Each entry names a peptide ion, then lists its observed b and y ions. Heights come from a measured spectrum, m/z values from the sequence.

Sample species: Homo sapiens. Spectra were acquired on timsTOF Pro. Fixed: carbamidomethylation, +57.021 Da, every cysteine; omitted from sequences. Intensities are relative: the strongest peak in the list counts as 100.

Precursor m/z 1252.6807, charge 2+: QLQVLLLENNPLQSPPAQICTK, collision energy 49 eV
370.2085 63 b3
408.1911 52 y3
469.2769 38 b4
521.2752 51 y4
582.3610 24 b5
649.3338 18 y5
695.4451 49 b6
808.5291 25 b7
817.4236 29 y7
914.4764 100 y8
937.5717 22 b8
1001.5084 23 y9
1051.6146 38 b9
1129.5670 12 y10
1165.6576 13 b10
1339.7039 21 y12
1567.7897 15 y14
1590.8850 23 b14
1696.8323 7 y15

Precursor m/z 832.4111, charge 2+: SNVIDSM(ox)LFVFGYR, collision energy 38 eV
202.0822 43 b2
301.1506 86 b3
338.1823 8 y2
395.2037 56 y3
414.2347 35 b4
529.2617 24 b5
542.2722 100 y4
616.2937 39 b6
641.3406 87 y5
763.3291 21 b7
788.4090 46 y6
876.4131 21 b8
901.4930 29 y7
1023.4816 13 b9
1048.5284 24 y8
1122.5499 14 b10
1135.5604 35 y9
1250.5874 51 y10
1363.6715 14 y11
1462.7399 21 y12

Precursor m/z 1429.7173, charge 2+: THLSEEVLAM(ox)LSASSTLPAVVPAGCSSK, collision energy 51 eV
321.1768 100 y3
697.3151 84 b6
706.3188 71 y7
796.3835 79 b7
805.3873 51 y8
904.4557 14 y9
909.4677 79 b8
1072.5455 79 y11
1618.8105 84 y17
1673.8051 26 b16

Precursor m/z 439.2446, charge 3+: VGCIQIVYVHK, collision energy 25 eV
284.1717 56 y2
317.1278 61 b3
383.2401 34 y3
546.3035 81 y4
558.2704 86 b5
608.8290 100 y10++
645.3719 45 y5
758.4559 74 y6
770.4229 11 b7
886.5145 29 y7

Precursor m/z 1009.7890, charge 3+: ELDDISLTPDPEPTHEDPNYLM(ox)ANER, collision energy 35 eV
243.1339 36 b2
358.1609 50 b3
473.1878 75 b4
489.2416 47 y4
562.2637 46 y9++
586.2719 100 b5
636.2770 45 y5
673.3039 49 b6
749.3610 46 y6
786.3880 71 b7
851.8781 60 y14++
887.4357 65 b8
912.4244 62 y7
964.9258 67 y16++
1022.4393 20 y17++
1058.4713 32 b19++
1070.9657 98 y18++
1099.5154 21 b10
1121.4895 61 y19++
1123.5200 33 y9
1178.0315 89 y20++
1196.5450 75 b21++
1221.5475 45 y21++
1238.5470 18 y10
1278.0896 53 y22++
1325.6107 9 b12
1393.1165 39 y24++

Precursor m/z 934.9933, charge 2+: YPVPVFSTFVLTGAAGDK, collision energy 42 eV
261.1234 76 b2
360.1918 100 b3
390.1983 44 y4
457.2445 29 b4
461.2354 22 y5
518.2569 13 y6
556.3130 19 b5
619.3046 18 y7
703.3813 37 b6
732.3887 8 y8
790.4134 38 b7
831.4570 41 y9
891.4611 50 b8
978.5255 23 y10
1079.5731 16 y11
1137.5979 28 b10
1166.6052 14 y12
1509.7948 38 y15

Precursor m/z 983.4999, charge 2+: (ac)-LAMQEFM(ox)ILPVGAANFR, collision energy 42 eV
358.1795 19 b3
436.2303 21 y3
486.2381 25 b4
507.2674 29 y4
578.3045 20 y5
615.2807 54 b5
635.3260 51 y6
734.3944 30 y7
762.3491 21 b6
831.4471 100 y8
909.3845 18 b7
944.5312 31 y9
1022.4686 18 b8
1057.6152 8 y10
1135.5526 8 b9
1204.6506 17 y11
1232.6053 7 b10
1351.7191 15 y12

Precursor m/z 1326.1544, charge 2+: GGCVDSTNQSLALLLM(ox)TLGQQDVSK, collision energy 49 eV
333.2133 54 y3
448.2402 70 y4
489.1762 28 b5
761.3788 100 y7
1190.5106 32 b12
1348.7141 12 y12

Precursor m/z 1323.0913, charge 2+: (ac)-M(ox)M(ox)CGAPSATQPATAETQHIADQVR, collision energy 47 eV
337.0887 52 b2
402.2459 100 y3
517.2729 41 y4
554.1407 56 b4
588.3100 46 y5
625.1779 40 b5
701.3940 39 y6
838.4530 62 y7
981.3475 22 b9
1067.5592 25 y9
1109.4060 37 b10
1196.6018 51 y10
1267.6389 75 y11

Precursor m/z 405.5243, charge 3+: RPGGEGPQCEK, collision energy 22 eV
254.1611 51 b2
276.1554 38 y2
311.1826 36 b3
331.1523 48 y5++
359.6631 84 y6++
368.2041 84 b4
436.1860 71 y3
497.2467 43 b5
554.2681 100 b6
564.2446 37 y4
661.2974 59 y5
718.3188 19 y6
779.3795 22 b8
847.3615 21 y7
939.4102 19 b9

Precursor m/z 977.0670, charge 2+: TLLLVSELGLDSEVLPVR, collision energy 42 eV
215.1390 34 b2
328.2231 82 b3
371.2401 66 y3
441.3072 44 b4
484.3242 51 y4
540.3755 47 b5
583.3926 44 y5
627.4076 81 b6
712.4352 82 y6
756.4502 46 b7
799.4672 38 y7
869.5342 100 b8
914.4942 32 y8
926.5557 44 b9
1027.5782 46 y9
1039.6398 60 b10
1084.5997 80 y10
1154.6667 24 b11
1197.6837 10 y11
1241.6987 20 b12
1413.7584 53 y13
1469.8097 51 b14

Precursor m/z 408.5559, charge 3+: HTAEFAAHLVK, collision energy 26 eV
239.1139 42 b2
246.1812 51 y2
359.2653 29 y3
393.2371 41 y7++
433.2012 100 b8++
439.1936 33 b4
496.3242 75 y4
586.2620 95 b5
638.3984 65 y6
657.2991 51 b6
728.3362 35 b7
785.4669 29 y7

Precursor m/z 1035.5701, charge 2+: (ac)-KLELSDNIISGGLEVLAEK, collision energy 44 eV
276.1554 60 y2
284.1969 53 b2
347.1925 63 y3
413.2395 25 b3
460.2766 80 y4
526.3235 71 b4
559.3450 100 y5
613.3555 55 b5
688.3876 25 y6
728.3825 63 b6
842.4254 13 b7
858.4931 37 y8
915.5146 24 y9
955.5095 24 b8
1002.5466 47 y10
1068.5935 65 b9
1115.6306 30 y11
1155.6256 30 b10
1212.6471 22 b11
1269.6685 98 b12
1342.7577 57 y13
1382.7526 38 b13

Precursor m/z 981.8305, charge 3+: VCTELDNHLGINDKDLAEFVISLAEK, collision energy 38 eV
276.1554 76 y2
347.1925 79 y3
490.1966 64 b4
603.2807 28 b5
731.9112 76 y13++
805.3856 53 b14++
846.4462 95 y15++
906.5295 73 y8
919.4411 71 b16++
931.4989 74 y17++
954.9597 85 b17++
1035.5721 35 y9
1106.6093 73 y10
1113.5919 100 y20++
1142.5493 82 b20++
1171.1053 82 y21++
1219.6932 15 y11
1299.1494 95 b23++
1342.6925 97 y24++